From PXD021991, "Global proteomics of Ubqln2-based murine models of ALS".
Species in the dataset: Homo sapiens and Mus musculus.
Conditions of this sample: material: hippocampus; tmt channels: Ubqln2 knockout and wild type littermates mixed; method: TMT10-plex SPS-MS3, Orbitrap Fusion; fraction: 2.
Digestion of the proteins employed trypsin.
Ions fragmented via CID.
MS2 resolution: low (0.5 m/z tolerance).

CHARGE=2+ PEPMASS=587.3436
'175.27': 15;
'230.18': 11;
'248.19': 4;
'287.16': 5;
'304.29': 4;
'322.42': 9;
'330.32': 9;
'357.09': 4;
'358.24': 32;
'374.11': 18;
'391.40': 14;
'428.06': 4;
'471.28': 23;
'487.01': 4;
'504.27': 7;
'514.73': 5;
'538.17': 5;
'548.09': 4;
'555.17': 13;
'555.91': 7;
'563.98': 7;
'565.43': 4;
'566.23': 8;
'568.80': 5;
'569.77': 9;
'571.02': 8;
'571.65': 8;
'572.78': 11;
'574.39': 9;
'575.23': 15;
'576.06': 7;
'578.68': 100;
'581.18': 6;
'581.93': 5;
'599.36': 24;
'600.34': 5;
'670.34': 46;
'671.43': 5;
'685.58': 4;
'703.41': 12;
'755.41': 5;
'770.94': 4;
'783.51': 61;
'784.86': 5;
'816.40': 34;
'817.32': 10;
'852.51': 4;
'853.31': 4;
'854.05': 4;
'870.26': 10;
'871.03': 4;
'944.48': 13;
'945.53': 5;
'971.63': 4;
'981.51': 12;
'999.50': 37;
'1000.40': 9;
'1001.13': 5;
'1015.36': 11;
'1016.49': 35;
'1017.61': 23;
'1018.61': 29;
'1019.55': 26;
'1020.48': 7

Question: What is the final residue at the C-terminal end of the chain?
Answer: Residue: arginine (R).

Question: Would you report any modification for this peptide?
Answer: Yes; a TMT 6/10/11-plex tag on the N-terminus.

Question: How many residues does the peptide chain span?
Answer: 8 residues.

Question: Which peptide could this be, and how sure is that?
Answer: [+229.1629]-QLQAISER
P(correct): 99%

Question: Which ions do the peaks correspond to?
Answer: 175.27 -> y1; 304.29 -> y2; 504.27 -> y4; 575.23 -> y5; 703.41 -> y6; 816.40 -> y7; 358.24 -> b1; 471.28 -> b2; 599.36 -> b3; 670.34 -> b4; 783.51 -> b5; 999.50 -> b7; 287.16 -> y2-NH3; 374.11 -> y3-NH3; 852.51 -> b6-H2O; 981.51 -> b7-H2O; 330.32 -> a1; 971.63 -> a7; 578.68 -> prec-H2O^2; 576.06 -> y5 M+1; 600.34 -> b3 M+1; 671.43 -> b4 M+1; 817.32 -> y7 M+1; 1000.40 -> b7 M+1

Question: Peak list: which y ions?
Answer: y1, y2, y4, y5, y6 and y7.

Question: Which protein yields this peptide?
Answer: WASH complex subunit 1 (Washc1, Q8VDD8, Mus musculus), residues 61 to 68.

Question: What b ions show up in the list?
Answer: b1, b2, b3, b4, b5 and b7.